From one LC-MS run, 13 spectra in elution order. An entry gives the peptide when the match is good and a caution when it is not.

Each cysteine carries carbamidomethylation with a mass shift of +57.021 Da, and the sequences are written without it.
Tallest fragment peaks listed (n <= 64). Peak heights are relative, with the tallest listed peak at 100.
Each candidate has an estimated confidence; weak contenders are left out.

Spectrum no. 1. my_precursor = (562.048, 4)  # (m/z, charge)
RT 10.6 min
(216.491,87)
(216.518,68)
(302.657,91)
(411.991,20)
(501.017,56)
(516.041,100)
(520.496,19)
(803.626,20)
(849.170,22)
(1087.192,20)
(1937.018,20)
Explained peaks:
ion	m/z
y5++	302.657
Likeliest peptide: WSSVLSPLRSQTAEVERSGR
Probability correct: 0.40

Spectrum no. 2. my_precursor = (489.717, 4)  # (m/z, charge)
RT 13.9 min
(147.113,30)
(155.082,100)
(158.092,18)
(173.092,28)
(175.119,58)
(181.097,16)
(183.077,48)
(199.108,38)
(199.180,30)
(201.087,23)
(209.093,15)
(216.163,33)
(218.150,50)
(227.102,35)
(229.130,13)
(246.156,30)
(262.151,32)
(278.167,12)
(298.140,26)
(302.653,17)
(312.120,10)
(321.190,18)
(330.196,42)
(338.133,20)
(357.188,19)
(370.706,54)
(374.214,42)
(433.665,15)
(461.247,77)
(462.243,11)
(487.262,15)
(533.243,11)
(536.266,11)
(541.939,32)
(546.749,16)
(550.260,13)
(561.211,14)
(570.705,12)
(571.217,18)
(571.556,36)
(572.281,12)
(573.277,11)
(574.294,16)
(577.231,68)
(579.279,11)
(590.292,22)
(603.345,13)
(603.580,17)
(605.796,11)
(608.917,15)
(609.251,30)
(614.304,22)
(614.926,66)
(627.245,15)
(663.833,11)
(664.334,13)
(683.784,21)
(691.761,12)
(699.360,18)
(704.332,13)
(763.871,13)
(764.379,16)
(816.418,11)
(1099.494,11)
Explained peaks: no assignments
Likeliest peptide: unassigned

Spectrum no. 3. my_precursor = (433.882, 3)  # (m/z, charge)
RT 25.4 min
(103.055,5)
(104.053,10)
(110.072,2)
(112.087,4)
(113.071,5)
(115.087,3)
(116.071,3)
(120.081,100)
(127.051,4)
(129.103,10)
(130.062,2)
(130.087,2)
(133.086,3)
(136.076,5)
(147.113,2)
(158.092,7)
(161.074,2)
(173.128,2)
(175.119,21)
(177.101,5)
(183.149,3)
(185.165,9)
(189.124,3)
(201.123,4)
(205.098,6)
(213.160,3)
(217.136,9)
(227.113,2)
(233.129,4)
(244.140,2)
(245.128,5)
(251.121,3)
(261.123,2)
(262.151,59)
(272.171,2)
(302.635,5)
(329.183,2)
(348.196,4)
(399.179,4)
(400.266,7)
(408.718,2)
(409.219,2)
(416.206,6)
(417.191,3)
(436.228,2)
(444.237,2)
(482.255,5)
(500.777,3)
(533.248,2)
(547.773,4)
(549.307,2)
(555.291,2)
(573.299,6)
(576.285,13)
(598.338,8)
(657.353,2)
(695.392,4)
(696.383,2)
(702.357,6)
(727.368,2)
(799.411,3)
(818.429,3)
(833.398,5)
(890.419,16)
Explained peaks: no assignments
Likeliest peptide: unidentified

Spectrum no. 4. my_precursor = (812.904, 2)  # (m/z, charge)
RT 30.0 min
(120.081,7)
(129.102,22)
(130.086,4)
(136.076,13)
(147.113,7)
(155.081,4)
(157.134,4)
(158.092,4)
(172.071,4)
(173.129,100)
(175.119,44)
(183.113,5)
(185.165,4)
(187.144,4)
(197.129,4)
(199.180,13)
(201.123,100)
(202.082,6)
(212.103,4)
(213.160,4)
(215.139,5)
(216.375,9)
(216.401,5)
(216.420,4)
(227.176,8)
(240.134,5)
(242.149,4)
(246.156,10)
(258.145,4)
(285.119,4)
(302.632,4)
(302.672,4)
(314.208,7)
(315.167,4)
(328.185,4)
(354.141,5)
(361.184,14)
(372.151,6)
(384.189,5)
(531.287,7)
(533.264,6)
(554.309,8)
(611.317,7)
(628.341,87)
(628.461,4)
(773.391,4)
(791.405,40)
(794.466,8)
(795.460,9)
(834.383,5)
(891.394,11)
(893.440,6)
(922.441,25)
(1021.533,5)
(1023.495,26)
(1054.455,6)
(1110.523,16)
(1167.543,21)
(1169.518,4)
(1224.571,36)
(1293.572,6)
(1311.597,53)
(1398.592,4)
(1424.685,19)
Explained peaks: no assignments
Likeliest peptide: unidentified
A peptide near this m/z would explain some peaks: ILTENYGWDATDAR, charge 2, m/z 812.89; its peaks: y1 175.119, b2 227.176, y2 246.156, y3 361.184, y5 533.264, y8 891.394, y9 1054.455, y12 1398.592

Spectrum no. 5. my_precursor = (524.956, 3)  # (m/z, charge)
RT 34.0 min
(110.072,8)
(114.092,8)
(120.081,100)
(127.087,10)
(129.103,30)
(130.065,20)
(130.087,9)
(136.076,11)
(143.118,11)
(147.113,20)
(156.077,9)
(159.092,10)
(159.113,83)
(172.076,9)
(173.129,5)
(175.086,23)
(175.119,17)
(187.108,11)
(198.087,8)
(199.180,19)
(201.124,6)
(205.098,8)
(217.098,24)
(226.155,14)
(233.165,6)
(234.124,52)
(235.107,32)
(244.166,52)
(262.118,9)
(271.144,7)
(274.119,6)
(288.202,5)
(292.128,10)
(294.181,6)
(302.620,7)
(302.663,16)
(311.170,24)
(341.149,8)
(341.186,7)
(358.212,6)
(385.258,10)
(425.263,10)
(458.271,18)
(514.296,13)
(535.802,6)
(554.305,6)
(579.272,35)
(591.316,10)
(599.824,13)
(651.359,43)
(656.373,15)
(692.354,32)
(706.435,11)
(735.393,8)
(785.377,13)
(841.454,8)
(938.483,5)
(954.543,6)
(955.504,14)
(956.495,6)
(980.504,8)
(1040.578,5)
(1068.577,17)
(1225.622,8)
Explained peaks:
ion	m/z
immonium F	120.081
y1-H2O	129.103
y1-NH3	130.087
y1	147.113
y2-H2O	226.155
a2	234.124
y2	244.166
b2	262.118
y3-NH3	341.186
y3	358.212
y9++	535.802
y10-NH3++	591.316
y11++	656.373
Likeliest peptide: NFLQSLRENINPK
Probability correct: 0.95
Molecular formula: C69H113N21O21; Explained intensity: 32%; Source protein: Ndr (EmuJ_001065500, A0A068YLB9)

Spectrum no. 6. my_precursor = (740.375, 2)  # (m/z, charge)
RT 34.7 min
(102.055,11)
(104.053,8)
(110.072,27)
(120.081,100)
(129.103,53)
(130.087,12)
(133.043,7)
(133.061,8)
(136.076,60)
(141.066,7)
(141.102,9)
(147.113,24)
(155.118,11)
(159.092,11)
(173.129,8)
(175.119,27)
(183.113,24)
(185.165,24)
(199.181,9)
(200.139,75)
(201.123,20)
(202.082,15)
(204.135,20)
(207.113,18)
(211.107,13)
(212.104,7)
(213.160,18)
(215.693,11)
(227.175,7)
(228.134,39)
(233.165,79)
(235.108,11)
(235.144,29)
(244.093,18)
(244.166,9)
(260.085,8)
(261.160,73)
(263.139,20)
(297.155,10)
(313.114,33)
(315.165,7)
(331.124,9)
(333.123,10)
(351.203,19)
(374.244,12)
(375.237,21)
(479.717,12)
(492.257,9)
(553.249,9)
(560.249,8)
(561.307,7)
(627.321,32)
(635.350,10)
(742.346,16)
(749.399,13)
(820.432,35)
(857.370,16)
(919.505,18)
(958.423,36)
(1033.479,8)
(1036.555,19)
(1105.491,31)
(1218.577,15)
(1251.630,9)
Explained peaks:
ion	m/z
immonium H	110.072
immonium F	120.081
y1	175.119
a2	233.165
b2	261.160
b3	374.244
y3	375.237
y8++	479.717
y9++	553.249
y5	627.321
y6	742.346
y7	857.370
y8	958.423
y9	1105.491
y10	1218.577
Likeliest peptide: LFLFTDDHDSIR picked at isotope +1
Probability correct: 0.90
Molecular formula: C67H99N17O21; Explained intensity: 37%

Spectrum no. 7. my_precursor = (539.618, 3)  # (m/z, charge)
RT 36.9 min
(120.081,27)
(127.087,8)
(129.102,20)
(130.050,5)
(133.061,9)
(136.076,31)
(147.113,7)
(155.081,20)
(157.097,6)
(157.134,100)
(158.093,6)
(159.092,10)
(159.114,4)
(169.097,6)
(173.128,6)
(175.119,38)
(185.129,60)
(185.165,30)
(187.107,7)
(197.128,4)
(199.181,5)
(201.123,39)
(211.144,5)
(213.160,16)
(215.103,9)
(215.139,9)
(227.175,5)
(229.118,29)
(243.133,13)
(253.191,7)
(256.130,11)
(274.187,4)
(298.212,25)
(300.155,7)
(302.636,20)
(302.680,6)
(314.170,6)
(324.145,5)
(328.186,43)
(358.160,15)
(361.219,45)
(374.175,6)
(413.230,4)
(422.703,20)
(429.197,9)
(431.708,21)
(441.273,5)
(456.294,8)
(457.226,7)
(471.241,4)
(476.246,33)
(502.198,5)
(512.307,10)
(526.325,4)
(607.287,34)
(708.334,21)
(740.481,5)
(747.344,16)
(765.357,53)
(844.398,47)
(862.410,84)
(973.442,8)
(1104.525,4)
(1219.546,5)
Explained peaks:
ion	m/z
PG-CO internal	127.087
PG internal	155.081
a2	157.134
y1-NH3	158.093
SV-CO internal	159.114
SV-H2O internal	169.097
y1	175.119
b2	185.129
LV-CO internal	185.165
SV internal	187.107
IL-CO internal	199.181
DL-CO internal	201.123
LV internal	213.160
VD internal	215.103
LE-CO internal	215.139
IL internal	227.175
DL internal	229.118
LE internal	243.133
PGT internal	256.130
y2	274.187
b3	298.212
LVD internal	328.186
DLE internal	358.160
y3	361.219
y7-H2O++	374.175
y8-H2O++	422.703
y8++	431.708
ILVD internal	441.273
VDLE internal	457.226
y4	476.246
PGTMD internal	502.198
b5	512.307
y5	607.287
y6	708.334
y7-H2O	747.344
y7	765.357
y8-H2O	844.398
y8	862.410
y9-H2O	973.442
y10	1104.525
Likeliest peptide: AILVDLEPGTMDSVR picked at isotope +1
Probability correct: 0.90
Molecular formula: C69H118N18O24S; Explained intensity: 81%

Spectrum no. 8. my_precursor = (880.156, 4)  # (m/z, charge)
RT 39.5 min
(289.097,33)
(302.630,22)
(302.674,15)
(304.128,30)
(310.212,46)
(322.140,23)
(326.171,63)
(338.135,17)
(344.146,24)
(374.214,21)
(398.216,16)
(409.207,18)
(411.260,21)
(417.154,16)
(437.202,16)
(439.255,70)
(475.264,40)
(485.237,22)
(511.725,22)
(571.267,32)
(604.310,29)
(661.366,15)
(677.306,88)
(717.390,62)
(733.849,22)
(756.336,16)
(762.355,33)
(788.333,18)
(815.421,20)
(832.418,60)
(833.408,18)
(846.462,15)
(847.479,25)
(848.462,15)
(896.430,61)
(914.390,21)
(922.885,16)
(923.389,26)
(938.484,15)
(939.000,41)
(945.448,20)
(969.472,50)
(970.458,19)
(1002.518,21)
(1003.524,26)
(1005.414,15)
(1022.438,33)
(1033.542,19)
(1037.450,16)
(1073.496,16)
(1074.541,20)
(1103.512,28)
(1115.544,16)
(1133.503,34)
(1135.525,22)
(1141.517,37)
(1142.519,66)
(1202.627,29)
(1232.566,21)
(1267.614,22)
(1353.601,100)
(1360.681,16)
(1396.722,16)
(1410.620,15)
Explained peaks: no assignments
Likeliest peptide: unidentified

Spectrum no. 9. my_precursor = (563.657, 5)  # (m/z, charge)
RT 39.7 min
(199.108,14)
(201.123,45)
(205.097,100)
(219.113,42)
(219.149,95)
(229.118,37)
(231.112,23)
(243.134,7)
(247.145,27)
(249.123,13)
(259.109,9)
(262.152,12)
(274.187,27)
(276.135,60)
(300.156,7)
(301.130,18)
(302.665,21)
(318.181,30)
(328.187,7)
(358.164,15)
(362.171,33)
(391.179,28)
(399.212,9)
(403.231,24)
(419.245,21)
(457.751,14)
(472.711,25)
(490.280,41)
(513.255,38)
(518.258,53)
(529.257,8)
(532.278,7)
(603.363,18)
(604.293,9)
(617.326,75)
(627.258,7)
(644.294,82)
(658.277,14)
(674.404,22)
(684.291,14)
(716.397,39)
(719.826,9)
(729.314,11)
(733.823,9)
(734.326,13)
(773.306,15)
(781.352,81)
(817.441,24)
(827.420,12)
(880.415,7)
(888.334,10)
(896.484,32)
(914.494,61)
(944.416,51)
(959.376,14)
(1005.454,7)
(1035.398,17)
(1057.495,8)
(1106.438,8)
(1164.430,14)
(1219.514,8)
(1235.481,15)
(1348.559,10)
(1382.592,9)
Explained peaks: no assignments
Likeliest peptide: none found

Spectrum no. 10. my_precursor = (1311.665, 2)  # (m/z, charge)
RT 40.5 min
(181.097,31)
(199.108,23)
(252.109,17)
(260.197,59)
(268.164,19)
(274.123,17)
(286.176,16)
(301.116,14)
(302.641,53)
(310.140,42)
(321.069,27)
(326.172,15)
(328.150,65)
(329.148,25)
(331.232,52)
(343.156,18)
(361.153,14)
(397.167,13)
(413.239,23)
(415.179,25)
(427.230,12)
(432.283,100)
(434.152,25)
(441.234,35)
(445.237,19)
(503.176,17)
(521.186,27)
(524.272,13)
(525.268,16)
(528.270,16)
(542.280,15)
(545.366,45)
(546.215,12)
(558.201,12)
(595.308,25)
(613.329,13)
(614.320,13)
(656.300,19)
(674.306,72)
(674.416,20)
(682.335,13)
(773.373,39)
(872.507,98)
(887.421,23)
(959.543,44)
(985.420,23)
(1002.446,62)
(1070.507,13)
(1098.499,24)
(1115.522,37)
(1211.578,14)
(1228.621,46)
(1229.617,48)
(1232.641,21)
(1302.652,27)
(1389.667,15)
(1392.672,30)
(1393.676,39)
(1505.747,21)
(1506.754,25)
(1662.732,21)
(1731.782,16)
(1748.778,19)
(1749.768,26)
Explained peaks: no assignments
Likeliest peptide: no peptide assigned

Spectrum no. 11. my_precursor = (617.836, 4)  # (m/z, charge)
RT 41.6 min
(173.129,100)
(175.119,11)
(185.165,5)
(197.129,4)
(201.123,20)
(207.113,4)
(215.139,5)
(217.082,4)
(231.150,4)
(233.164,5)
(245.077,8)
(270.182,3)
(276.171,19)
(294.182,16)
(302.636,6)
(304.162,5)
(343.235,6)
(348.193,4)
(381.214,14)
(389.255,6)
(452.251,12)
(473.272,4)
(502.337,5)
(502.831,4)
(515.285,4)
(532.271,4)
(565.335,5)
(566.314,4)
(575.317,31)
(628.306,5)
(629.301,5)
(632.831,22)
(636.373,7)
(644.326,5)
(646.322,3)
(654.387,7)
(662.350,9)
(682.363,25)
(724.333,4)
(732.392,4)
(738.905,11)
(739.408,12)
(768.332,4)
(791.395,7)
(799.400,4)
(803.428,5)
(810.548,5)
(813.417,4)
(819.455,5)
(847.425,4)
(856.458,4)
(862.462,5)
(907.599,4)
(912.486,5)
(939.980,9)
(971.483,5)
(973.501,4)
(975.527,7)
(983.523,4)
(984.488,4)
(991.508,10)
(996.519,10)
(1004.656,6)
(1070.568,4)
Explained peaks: no assignments
Likeliest peptide: no peptide assigned

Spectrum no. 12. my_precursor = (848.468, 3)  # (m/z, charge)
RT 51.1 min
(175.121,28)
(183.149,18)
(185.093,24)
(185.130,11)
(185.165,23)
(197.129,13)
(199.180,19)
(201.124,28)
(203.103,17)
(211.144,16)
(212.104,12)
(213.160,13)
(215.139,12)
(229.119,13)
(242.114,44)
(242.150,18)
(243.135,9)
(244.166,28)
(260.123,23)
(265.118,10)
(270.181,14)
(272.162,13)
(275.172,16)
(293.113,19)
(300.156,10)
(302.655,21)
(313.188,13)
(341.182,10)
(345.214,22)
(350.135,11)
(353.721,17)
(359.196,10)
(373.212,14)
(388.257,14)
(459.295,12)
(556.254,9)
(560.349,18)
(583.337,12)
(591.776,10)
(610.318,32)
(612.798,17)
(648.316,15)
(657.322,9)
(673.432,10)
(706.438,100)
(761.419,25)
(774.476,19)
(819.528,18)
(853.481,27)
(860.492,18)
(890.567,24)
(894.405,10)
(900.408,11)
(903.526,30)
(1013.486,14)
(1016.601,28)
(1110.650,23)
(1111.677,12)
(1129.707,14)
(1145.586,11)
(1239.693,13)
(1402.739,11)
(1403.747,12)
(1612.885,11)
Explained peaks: no assignments
Likeliest peptide: unassigned

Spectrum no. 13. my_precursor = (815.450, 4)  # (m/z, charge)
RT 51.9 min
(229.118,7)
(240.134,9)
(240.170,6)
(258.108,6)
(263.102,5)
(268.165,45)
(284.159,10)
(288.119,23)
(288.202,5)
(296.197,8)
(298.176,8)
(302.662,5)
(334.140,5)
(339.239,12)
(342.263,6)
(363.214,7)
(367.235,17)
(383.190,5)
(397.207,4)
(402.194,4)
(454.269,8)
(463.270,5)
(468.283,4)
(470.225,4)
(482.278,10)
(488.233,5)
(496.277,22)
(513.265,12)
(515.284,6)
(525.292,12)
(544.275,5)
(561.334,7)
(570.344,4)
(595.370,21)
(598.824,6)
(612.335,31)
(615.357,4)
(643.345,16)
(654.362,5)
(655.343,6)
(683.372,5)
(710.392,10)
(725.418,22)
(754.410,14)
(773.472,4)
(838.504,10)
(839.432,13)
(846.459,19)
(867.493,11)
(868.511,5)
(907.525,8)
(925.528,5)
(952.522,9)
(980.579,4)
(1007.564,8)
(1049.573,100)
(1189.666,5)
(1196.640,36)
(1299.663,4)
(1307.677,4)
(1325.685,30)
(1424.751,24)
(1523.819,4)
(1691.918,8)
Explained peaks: no assignments
Likeliest peptide: no reliable match

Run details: Sample species: Echinococcus multilocularis. Conditions of this sample: material: metacestode vesicle tissue; method: nanoLC C18, Q Exactive, data-dependent label-free. enzyme=trypsin. Dissociation method: HCD.